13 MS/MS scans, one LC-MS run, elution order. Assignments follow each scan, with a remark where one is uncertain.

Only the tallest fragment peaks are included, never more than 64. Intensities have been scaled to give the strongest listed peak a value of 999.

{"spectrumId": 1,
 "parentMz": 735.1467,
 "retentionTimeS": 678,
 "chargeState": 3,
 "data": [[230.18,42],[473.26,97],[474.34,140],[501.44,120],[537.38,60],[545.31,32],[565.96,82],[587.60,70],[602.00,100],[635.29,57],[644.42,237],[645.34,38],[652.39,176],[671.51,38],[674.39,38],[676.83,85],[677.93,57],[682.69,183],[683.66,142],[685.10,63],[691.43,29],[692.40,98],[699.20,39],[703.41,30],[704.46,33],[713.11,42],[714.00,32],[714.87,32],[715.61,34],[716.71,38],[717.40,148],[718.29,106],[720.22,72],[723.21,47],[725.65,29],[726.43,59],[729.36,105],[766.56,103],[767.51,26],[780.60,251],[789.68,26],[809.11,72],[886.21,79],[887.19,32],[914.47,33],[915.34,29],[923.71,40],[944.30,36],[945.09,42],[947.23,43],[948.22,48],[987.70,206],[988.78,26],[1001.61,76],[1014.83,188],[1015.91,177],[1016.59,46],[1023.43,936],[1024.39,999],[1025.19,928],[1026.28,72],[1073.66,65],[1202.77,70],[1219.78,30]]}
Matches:
1. (+229.16)-K(+229.16)K(+229.16)EEK(+229.16)PNGK(+229.16): 99%
Formula: C85[13C]20H180N19[15N]5O25
Intensity explained: 20%
Fragment assignments: [(780.60, "b5++"), (644.42, "y4"), (501.44, "y5++"), (729.36, "precursor-H2O+++"), (602.00, "b4++"), (473.26, "b2++"), (565.96, "y6++"), (886.21, "b7++"), (1001.61, "y5"), (809.11, "y8++"), (1202.77, "b4"), (587.60, "b1"), (1073.66, "b3"), (537.38, "b3++"), (645.34, "y4 isotope")]

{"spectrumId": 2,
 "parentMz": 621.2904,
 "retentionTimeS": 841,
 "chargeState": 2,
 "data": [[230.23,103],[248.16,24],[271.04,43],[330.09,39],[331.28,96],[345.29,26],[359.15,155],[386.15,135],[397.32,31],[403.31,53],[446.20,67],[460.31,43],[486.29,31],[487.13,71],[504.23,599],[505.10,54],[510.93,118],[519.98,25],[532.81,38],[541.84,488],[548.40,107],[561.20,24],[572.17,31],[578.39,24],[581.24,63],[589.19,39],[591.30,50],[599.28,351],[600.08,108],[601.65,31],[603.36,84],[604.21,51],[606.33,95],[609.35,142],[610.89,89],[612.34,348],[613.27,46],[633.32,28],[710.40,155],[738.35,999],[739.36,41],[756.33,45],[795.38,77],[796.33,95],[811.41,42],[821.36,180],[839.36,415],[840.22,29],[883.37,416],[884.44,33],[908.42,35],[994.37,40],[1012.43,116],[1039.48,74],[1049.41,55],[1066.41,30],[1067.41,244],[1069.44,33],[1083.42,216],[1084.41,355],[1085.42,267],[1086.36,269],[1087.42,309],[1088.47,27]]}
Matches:
1. (+229.16)-ESYETC(+125.05)R: 99%
Formula: C49[13C]4H81N12[15N]O19S
Intensity explained: 55%
Fragment assignments: [(738.35, "b4"), (504.23, "y3"), (883.37, "y6"), (839.36, "b5"), (612.34, "precursor-H2O++"), (1067.41, "b6"), (821.36, "b5-H2O"), (359.15, "b1"), (710.40, "a4"), (609.35, "b3"), (386.15, "y2-NH3"), (331.28, "a1"), (796.33, "y5"), (1039.48, "a6"), (487.13, "y3-NH3"), (446.20, "b2"), (581.24, "a3"), (1049.41, "b6-H2O"), (505.10, "y3 isotope"), (403.31, "y2"), (591.30, "b3-H2O"), (811.41, "a5"), (739.36, "b4 isotope"), (884.44, "y6 isotope"), (486.29, "y3-H2O"), (840.22, "b5 isotope"), (633.32, "y4")]

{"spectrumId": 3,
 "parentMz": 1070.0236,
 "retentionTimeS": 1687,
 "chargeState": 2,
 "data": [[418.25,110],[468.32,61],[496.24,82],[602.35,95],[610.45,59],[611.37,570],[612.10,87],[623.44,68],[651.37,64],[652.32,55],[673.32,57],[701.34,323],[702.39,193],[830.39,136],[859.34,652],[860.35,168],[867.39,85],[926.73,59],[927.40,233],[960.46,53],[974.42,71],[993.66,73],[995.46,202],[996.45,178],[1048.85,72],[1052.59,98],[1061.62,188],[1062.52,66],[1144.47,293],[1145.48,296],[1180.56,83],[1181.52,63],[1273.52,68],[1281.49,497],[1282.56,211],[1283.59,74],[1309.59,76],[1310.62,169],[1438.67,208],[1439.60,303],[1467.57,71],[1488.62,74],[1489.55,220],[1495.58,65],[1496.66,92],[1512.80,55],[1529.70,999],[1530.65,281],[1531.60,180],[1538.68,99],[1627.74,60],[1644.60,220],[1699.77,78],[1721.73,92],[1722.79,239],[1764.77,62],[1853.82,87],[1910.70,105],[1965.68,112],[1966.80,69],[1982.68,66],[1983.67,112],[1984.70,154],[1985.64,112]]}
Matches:
1. (+229.16)-GPGPISQEGQEEGPEGWR: 99%
Formula: C89[13C]4H140N25[15N]O32
Intensity explained: 24%
Fragment assignments: [(701.34, "y6"), (1144.47, "y10"), (927.40, "y17++"), (1438.67, "b12"), (995.46, "b8"), (702.39, "y6 isotope"), (830.39, "y7"), (418.25, "y3"), (1052.59, "b9"), (1721.73, "b15"), (1180.56, "b10"), (1309.59, "b11"), (1488.62, "y13"), (1273.52, "y11"), (623.44, "a5"), (1495.58, "b13"), (651.37, "b5"), (1181.52, "b10 isotope")]

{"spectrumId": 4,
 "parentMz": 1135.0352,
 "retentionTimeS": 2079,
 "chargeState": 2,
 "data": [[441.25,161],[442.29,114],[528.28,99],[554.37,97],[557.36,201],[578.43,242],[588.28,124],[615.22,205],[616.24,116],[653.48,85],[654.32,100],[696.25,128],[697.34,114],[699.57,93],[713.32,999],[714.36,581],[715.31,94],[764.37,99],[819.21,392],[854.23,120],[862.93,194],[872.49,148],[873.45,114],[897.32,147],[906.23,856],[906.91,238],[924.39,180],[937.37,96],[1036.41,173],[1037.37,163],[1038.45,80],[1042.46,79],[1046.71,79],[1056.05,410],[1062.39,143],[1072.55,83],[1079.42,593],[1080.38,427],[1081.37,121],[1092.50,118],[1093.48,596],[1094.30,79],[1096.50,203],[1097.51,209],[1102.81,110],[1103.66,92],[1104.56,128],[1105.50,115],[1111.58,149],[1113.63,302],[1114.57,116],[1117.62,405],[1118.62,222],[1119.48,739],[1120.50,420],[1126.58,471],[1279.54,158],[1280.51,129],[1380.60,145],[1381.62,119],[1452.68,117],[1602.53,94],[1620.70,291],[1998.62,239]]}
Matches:
1. (+42.01)-SISESSPAATSLPNGDC(+125.05)GRPR: 90%
Formula: C92H149N29O36S
Intensity explained: 39%
Fragment assignments: [(713.32, "y5"), (906.23, "y17++"), (1079.42, "y9-NH3"), (714.36, "y5 isotope"), (1080.38, "y9-NH3 isotope"), (819.21, "y15++"), (615.22, "b6-H2O"), (1096.50, "y9"), (441.25, "b4-H2O"), (1279.54, "y11-NH3"), (872.49, "b9"), (1380.60, "y12-NH3"), (1280.51, "y11-NH3 isotope"), (696.25, "y5-NH3"), (1381.62, "y12-NH3 isotope"), (528.28, "b5-H2O"), (699.57, "y12++"), (1042.46, "b11-H2O")]

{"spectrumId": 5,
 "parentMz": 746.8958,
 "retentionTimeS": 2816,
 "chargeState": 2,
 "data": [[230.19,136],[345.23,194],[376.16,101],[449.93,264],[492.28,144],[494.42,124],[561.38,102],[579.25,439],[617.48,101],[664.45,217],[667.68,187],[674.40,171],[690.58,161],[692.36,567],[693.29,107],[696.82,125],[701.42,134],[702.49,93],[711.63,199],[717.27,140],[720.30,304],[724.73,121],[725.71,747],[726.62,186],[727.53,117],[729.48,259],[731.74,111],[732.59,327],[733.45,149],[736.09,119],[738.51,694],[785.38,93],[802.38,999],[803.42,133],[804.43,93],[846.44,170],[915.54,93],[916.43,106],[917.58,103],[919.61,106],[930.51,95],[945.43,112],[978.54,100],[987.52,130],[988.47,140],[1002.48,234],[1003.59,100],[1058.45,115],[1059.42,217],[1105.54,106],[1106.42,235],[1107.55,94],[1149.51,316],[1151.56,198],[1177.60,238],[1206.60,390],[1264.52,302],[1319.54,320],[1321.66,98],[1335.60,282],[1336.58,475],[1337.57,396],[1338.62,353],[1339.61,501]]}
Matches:
1. (+229.16)-SAGAC(+125.05)TAAAFLR: 70%
Fragment assignments: [(987.52, "b8"), (1058.45, "b9"), (1105.54, "y10"), (916.43, "b7")]

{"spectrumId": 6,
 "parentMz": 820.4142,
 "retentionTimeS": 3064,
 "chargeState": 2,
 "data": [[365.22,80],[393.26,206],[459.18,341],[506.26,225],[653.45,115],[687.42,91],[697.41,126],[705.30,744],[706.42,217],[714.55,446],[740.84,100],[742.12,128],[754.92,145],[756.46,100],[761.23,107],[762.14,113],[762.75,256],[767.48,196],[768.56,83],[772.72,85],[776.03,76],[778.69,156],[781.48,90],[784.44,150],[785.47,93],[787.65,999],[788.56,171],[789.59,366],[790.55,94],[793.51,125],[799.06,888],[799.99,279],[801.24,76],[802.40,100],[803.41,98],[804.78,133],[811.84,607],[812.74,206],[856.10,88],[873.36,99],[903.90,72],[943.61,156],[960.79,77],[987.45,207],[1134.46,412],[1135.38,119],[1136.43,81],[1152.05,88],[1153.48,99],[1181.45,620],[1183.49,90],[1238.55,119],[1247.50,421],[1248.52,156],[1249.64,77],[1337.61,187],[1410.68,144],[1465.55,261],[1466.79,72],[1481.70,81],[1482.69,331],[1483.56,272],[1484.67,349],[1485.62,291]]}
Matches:
1. (+229.16)-YLFNC(+125.05)GEGVQR: 99%
Formula: C70[13C]4H111N18[15N]O21S
Intensity explained: 34%
Fragment assignments: [(1181.45, "b7"), (811.84, "precursor-H2O++"), (1247.50, "y10"), (1134.46, "y9"), (459.18, "y4"), (1465.55, "b10"), (506.26, "b2"), (987.45, "y8"), (393.26, "b1"), (767.48, "b4"), (1337.61, "b9"), (1248.52, "y10 isotope"), (1238.55, "b8"), (1135.38, "y9 isotope"), (653.45, "b3"), (1153.48, "a7"), (873.36, "y7"), (768.56, "b4 isotope"), (365.22, "a1")]

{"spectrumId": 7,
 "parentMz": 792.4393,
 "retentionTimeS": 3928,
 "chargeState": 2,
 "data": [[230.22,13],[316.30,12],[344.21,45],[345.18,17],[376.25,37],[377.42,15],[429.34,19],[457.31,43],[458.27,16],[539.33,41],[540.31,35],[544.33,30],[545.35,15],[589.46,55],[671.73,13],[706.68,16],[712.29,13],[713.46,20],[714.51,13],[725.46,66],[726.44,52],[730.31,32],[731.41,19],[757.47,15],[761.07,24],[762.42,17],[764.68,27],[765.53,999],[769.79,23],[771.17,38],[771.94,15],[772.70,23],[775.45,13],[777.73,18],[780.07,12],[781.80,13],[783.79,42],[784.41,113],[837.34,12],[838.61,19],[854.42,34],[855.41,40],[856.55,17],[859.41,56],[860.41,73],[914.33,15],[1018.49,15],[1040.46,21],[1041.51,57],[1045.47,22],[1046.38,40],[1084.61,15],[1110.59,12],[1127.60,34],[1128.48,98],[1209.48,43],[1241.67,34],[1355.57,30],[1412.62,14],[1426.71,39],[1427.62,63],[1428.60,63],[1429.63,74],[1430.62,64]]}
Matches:
1. (+229.16)-NLSWEWYK(+229.16): 90%
Formula: C71[13C]8H112N14[15N]2O18
Intensity explained: 20%
Fragment assignments: [(784.41, "precursor-NH3++"), (725.46, "y3"), (859.41, "b5"), (344.21, "b1"), (457.31, "b2"), (539.33, "y2"), (376.25, "y1"), (1127.60, "y6"), (854.42, "y4"), (730.31, "b4"), (544.33, "b3"), (1045.47, "b6"), (1040.46, "y5"), (731.41, "b4 isotope"), (458.27, "b2 isotope")]

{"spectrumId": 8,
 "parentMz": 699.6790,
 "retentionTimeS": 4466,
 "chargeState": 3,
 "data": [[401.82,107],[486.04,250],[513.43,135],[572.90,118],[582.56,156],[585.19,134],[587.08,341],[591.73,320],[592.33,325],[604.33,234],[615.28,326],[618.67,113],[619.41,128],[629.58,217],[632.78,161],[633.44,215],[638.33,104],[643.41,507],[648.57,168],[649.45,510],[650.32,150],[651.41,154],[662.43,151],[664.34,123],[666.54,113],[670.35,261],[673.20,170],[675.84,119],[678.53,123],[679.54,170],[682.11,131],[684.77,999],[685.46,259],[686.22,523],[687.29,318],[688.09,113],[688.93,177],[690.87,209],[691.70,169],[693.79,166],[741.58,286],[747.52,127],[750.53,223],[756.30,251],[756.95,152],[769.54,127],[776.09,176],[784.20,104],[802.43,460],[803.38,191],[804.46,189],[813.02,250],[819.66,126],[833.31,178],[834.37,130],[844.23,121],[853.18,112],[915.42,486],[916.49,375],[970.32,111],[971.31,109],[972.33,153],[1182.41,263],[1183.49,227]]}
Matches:
1. (+229.16)-DMQVVLPDHFPEC(+125.05)GR: 98%
Formula: C89[13C]4H142N23[15N]O27S2
Intensity explained: 26%
Fragment assignments: [(686.22, "y5"), (915.42, "b6"), (802.43, "b5"), (591.73, "y9++"), (1182.41, "y9"), (604.33, "b3"), (1183.49, "y9 isotope"), (803.38, "b5 isotope"), (833.31, "y6"), (648.57, "y10++"), (693.79, "precursor-H2O+++"), (632.78, "b9++"), (747.52, "y12++"), (970.32, "y7")]

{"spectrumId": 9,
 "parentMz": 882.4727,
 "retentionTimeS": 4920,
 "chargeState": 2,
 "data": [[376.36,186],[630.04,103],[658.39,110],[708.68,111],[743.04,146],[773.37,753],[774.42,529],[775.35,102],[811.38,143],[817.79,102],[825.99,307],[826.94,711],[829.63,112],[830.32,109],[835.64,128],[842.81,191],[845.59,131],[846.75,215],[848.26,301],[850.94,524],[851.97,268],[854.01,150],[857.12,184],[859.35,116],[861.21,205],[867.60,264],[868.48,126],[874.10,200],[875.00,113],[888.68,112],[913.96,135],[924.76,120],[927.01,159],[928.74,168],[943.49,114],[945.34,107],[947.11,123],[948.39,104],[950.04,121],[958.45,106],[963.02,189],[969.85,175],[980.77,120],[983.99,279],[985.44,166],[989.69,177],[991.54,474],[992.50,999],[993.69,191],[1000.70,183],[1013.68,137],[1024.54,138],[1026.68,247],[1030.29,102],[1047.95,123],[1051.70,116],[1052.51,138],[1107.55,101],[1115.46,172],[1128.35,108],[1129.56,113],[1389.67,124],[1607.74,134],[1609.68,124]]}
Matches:
1. (+229.16)-TVC(+125.05)DPEEFLK(+229.16): 90%
Formula: C74[13C]8H128N14[15N]2O24S
Intensity explained: 13%
Fragment assignments: [(773.37, "b4"), (991.54, "y6"), (376.36, "y1"), (658.39, "b3"), (1128.35, "b7")]

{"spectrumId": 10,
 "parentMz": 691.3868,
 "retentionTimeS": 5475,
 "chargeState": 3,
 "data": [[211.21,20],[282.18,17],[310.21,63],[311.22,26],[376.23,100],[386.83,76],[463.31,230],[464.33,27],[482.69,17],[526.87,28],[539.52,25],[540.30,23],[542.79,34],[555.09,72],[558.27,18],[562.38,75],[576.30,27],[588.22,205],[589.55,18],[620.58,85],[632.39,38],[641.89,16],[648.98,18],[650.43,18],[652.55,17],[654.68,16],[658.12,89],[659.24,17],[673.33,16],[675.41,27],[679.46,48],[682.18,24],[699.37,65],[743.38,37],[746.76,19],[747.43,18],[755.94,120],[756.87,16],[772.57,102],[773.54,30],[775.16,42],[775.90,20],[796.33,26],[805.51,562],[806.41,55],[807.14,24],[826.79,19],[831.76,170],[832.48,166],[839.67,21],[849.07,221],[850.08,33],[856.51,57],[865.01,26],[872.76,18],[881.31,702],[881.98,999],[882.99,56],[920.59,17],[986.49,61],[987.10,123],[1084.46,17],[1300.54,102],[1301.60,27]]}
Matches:
1. (+229.16)-EVGEVLC(+125.05)TDPLVSK(+229.16): 99%
Formula: C86[13C]8H156N18[15N]2O29S
Intensity explained: 34%
Fragment assignments: [(805.51, "b12++"), (463.31, "y2"), (849.07, "b13++"), (755.94, "b11++"), (1300.54, "b9"), (772.57, "y5"), (376.23, "y1"), (386.83, "y5++"), (562.38, "y3"), (699.37, "b10++"), (856.51, "b6"), (743.38, "b5"), (542.79, "b7++"), (773.54, "y5 isotope"), (464.33, "y2 isotope"), (1301.60, "b9 isotope"), (675.41, "y4")]

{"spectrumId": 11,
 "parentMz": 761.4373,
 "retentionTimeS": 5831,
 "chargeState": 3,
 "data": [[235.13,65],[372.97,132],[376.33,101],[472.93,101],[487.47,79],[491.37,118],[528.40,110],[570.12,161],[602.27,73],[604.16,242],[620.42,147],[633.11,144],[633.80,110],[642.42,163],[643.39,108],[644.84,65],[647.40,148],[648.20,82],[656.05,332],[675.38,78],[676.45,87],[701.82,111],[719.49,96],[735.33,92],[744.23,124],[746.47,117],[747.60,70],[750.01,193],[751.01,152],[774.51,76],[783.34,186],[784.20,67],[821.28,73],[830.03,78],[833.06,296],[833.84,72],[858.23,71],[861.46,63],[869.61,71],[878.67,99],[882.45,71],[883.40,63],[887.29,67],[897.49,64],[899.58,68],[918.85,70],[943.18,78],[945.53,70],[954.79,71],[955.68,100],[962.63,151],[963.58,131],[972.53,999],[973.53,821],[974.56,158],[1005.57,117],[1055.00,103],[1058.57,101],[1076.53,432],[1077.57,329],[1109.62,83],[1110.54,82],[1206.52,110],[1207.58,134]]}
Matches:
1. (+229.16)-QGIFSVTNPHPEIFLVVR: 99%
Formula: C104[13C]4H169N26[15N]O27
Intensity explained: 41%
Fragment assignments: [(972.53, "y8"), (1076.53, "b8"), (656.05, "b10++"), (1077.57, "b8 isotope"), (604.16, "y10++"), (642.42, "y17+++"), (962.63, "b7"), (633.11, "y5"), (746.47, "y6"), (528.40, "b3"), (1206.52, "y10"), (1055.00, "b17++"), (1058.57, "b8-H2O"), (955.68, "b15++"), (1109.62, "y9"), (675.38, "b4"), (747.60, "y6 isotope"), (945.53, "b7-NH3"), (861.46, "b6")]

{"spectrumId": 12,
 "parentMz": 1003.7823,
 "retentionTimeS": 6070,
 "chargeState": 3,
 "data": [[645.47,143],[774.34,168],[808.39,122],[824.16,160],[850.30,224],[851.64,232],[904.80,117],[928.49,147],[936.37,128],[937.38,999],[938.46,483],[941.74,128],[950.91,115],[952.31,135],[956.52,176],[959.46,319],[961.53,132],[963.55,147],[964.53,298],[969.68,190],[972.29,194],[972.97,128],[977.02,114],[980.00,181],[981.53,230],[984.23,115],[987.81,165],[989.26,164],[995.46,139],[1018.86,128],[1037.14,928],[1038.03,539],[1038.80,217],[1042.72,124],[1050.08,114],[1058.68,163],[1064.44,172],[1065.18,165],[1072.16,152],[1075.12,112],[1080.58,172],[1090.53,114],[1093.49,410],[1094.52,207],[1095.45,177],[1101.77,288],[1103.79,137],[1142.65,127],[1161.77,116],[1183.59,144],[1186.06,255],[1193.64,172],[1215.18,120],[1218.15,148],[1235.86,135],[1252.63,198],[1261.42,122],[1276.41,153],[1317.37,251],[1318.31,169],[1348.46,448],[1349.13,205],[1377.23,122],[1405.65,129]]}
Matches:
1. (+42.01)-SAGGPC(+125.05)PAGAGGGPGGSSC(+125.05)PVGVSPGGVSMFR: 90%
Formula: C126H193N37O43S3
Intensity explained: 35%
Fragment assignments: [(937.38, "y9"), (1037.14, "b23++"), (938.46, "y9 isotope"), (1348.46, "y28++"), (1093.49, "y11"), (1101.77, "y24++"), (850.30, "y8"), (1094.52, "y11 isotope"), (1080.58, "b24++"), (645.47, "y13++"), (936.37, "b10"), (808.39, "b8"), (1261.42, "b15")]

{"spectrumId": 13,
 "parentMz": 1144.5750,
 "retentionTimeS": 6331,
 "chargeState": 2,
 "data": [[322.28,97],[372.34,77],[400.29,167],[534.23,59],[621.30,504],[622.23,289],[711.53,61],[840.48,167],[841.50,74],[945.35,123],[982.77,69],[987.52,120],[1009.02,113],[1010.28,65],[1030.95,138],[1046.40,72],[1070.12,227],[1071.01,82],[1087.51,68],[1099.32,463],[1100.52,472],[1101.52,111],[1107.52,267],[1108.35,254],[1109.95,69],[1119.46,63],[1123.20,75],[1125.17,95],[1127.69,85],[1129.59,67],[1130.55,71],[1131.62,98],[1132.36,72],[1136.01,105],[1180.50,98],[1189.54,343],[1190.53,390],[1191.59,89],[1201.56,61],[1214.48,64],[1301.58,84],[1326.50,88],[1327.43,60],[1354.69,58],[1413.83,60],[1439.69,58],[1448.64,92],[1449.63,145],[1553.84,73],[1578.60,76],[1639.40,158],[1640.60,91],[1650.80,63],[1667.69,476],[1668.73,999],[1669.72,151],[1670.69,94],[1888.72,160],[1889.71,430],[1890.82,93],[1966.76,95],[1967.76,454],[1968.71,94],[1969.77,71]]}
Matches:
1. (+229.16)-GLPTLEFSDSYLDSPDFR: 99%
Formula: C101[13C]4H155N22[15N]O34
Intensity explained: 33%
Fragment assignments: [(621.30, "y5"), (1667.69, "b13"), (1099.32, "y9"), (1189.54, "b9"), (400.29, "b2"), (840.48, "b6"), (1888.72, "y16"), (945.35, "y16++"), (987.52, "b7"), (322.28, "y2"), (1966.76, "b16"), (1448.64, "y12"), (1301.58, "y11"), (372.34, "a2"), (841.50, "b6 isotope"), (1046.40, "a8"), (1214.48, "y10"), (1650.80, "b13-NH3"), (711.53, "b5"), (534.23, "y4"), (1439.69, "b11")]

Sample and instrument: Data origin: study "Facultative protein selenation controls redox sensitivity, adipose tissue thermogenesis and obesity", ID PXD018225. Taxonomy: Mus musculus. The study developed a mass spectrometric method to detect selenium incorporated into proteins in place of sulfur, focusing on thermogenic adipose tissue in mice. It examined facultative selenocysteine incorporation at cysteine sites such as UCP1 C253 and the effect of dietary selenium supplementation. Digest: trypsin. Instrument: LTQ Orbitrap Velos (fragmentation by CID). The fragment scans are low resolution (about ±0.5 m/z).